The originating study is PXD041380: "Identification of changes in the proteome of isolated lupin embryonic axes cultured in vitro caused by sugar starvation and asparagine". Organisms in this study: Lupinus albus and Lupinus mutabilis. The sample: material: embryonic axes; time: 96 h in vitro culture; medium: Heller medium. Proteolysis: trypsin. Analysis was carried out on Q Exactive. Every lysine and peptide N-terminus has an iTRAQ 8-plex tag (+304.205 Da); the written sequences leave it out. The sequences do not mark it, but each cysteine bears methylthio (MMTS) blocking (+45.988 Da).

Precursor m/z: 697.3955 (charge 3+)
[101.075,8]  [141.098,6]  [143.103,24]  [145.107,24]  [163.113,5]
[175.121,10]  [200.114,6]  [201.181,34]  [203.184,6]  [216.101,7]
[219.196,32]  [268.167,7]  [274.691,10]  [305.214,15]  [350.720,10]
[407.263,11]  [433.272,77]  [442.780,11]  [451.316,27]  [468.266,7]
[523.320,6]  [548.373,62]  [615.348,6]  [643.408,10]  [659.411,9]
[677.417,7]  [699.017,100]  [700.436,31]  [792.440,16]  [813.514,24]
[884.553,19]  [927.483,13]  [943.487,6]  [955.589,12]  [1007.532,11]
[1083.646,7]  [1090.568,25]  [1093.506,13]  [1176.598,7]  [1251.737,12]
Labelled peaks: 451.316: y1 +K | 548.373: y2 +P | 274.691: y2²⁺ | 677.417: y3 +E | 792.440: y4 +D | 1007.532: y6 +SQ | 433.272: b1 +Q | 643.408: b3 +PL | 700.436: b4 +G | 813.514: b5 +I | 884.553: b6 +A | 955.589: b7 +A | 1083.646: b8 +Q | 659.411: y3-H2O | 268.167: int. PLG | 305.214: cleaved tag
Possible identities:
#1 QPLGIAAQSQDEPK: 99%
Modified residues: only the fixed ones
Chemical formula: C77[13C]14H152N24[15N]2O29
Mass error: +0.9 ppm
Matched intensity: 47%
Measured neutral mass: 2089.165 Da
Order not shown by the fragments: P2-L3, S9-Q10